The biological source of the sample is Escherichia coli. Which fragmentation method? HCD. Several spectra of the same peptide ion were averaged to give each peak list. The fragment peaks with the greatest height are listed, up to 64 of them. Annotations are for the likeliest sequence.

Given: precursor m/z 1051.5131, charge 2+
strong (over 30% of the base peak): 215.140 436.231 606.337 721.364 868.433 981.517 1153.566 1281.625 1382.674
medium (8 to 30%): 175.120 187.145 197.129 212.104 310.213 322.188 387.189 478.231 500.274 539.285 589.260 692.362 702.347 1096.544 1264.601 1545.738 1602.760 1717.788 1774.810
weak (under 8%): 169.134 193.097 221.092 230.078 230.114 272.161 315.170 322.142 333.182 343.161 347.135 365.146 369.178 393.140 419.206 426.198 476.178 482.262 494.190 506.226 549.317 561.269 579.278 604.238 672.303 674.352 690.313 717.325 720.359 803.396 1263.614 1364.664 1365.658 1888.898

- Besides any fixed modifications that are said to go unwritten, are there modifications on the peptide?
  No.

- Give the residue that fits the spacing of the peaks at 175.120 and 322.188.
  The spacing comes out at 147.068. That corresponds to phenylalanine (F), residue mass 147.068.

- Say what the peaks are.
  {"y1 +R": 175.120, "y2 +F": 322.188, "y3 +N": 436.231, "y4 +I": 549.317, "y5 +G": 606.337, "y6 +D": 721.364, "y7 +F": 868.433, "y8 +I": 981.517, "y9 +D": 1096.544, "y10 +G": 1153.566, "y11 +Q": 1281.625, "y12 +T": 1382.674, "y13 +Y": 1545.738, "y14 +G": 1602.760, "y15 +D": 1717.788, "y16 +G": 1774.810, "b2 +LT": 215.140, "b5 +LGD": 500.274, "b7 +GY": 720.359, "y3-NH3": 419.206, "y11-H2O": 1263.614, "y11-NH3": 1264.601, "y12-NH3": 1365.658, "b2-H2O": 197.129, "b3-H2O": 310.213, "b5-H2O": 482.262, "b6-H2O": 539.285, "b7-H2O": 702.347, "b8-H2O": 803.396, "a2": 187.145, "a7": 692.362, "internal GY-CO": 193.097, "internal TQ-H2O": 212.104, "internal GY": 221.092, "internal GDG": 230.078, "internal TQ": 230.114, "internal TLG": 272.161, "internal GYT": 322.142, "internal LGDG": 343.161, "internal TLGD": 387.189, "internal GDGY": 393.140}

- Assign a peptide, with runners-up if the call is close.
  {"LTLGDGYTQGDIFDGINFR": "99%"}

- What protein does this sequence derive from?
  Outer membrane usher protein FimD (fimD, P30130), residues 261 to 279.

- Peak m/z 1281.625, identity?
  m/z 1281.625 represents y11, namely the last 11 residues (QGDIFDGINFR), charge 1+.